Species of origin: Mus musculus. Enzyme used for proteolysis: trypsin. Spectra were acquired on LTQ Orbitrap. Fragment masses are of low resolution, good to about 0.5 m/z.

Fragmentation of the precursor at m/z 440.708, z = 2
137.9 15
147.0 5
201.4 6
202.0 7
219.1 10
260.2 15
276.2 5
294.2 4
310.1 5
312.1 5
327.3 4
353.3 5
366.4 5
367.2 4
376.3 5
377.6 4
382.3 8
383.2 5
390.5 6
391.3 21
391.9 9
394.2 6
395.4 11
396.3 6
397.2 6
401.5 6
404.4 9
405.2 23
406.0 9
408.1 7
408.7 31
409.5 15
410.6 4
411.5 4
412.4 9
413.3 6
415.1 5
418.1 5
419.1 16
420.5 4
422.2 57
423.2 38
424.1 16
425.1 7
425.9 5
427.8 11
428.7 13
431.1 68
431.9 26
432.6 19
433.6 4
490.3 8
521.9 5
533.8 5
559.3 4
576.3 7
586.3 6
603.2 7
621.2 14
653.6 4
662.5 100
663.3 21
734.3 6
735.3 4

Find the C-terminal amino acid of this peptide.
K (lysine).

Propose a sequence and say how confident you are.
AM(ox)GDTEIK - very high

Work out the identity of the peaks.
- y1+, 147.0
- b2+, 219.1
- y2+, 260.2
- b3+, 276.2
- b4+, 391.3
- y7++, 405.2
- parent-H2O++, 431.9
- y4+, 490.3
- b6-H2O+, 603.2
- b6+, 621.2
- y6+, 662.5
- y6+ isotope, 663.3
- b7+, 734.3

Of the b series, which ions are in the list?
b2, b3, b4, b6 and b7.

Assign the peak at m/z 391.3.
Peak m/z 391.3 -> b4+: the first 4 residues (AMGD), charge 1+.

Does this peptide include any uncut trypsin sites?
Missed cleavages: none.